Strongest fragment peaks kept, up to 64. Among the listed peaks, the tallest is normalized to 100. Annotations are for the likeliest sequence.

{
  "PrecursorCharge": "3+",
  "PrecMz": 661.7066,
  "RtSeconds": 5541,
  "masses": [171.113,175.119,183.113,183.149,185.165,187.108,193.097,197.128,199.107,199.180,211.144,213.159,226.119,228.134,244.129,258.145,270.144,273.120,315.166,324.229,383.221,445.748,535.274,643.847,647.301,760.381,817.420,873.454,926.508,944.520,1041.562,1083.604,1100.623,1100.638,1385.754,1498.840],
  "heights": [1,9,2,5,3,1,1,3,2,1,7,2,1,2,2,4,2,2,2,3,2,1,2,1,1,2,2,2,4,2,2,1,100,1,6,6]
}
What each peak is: 171.113 -> int(GI), 175.119 -> y1, 183.149 -> int(PL-CO), 185.165 -> int(IV-CO), 187.108 -> int(VS), 211.144 -> int(PL), 213.159 -> int(IV), 226.119 -> int(GVS-H2O), 228.134 -> b3, 244.129 -> int(GVS), 258.145 -> int(SGI), 315.166 -> b4, 324.229 -> int(PLI), 445.748 -> y7(2+), 535.274 -> y4, 643.847 -> y11(2+), 760.381 -> y6-NH3, 873.454 -> y7-NH3, 1083.604 -> y9-NH3, 1100.623 -> y9, 1385.754 -> y12, 1498.840 -> y13
Match: AGVSGIIVADPLIIETCRR, near certain
Elemental formula: C86H151N25O26S; Calculated monoisotopic mass: 1982.0983 Da; Precursor error: -0.2 ppm; Explained intensity: 86%; Bonds covered: 9 of 18; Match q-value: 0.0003; Species: Priestia megaterium; Measured neutral mass: 1982.098 Da; Residues the ladder does not order: A1-V3, G5-I6, A9-D10, P11-L12, I13-E15, T16-R18

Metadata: Source species: Priestia megaterium NBRC 15308 = ATCC 14581. Experimental condition: strain: NBRC 15308 (ATCC 14581). Digested with trypsin. Spectra were acquired on Q Exactive.